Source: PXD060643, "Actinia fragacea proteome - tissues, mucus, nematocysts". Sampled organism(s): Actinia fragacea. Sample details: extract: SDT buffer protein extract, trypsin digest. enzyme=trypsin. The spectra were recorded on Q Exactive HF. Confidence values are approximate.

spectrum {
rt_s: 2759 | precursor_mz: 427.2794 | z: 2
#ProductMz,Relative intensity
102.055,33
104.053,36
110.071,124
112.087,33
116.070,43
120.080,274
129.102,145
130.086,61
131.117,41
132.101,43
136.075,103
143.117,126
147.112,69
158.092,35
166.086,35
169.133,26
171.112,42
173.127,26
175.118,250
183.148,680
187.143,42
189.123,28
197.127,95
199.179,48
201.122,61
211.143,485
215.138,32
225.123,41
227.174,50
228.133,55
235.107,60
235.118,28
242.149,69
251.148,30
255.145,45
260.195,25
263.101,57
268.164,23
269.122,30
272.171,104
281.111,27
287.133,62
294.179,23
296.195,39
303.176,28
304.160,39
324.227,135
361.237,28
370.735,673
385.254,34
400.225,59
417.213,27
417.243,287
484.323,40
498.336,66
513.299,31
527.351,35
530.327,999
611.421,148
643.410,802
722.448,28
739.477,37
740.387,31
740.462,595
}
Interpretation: IPLLLER
Confidence: very high
Elemental formula: C40H72N10O10 | Calculated monoisotopic mass: 852.5433 Da | Precursor error: +1.1 ppm | From protein: Long-chain-fatty-acid--CoA ligase (LOC116286490, A0A6P8H8X4) | Position in protein: 194-200 | Precursor neutral mass: 852.544 Da | Order not shown by the fragments: none
Marked peaks:
102.055: Imm-E
112.087: Imm-R-NH3
158.092: y1-NH3
175.118: y1
183.148: a2
199.179: internal-LL-CO
211.143: b2
227.174: internal-LL
287.133: y2-NH3
304.160: y2
324.227: b3
370.735: y6 2+
417.243: y3
513.299: y4-NH3
530.327: y4
643.410: y5
722.448: y6-H2O
740.462: y6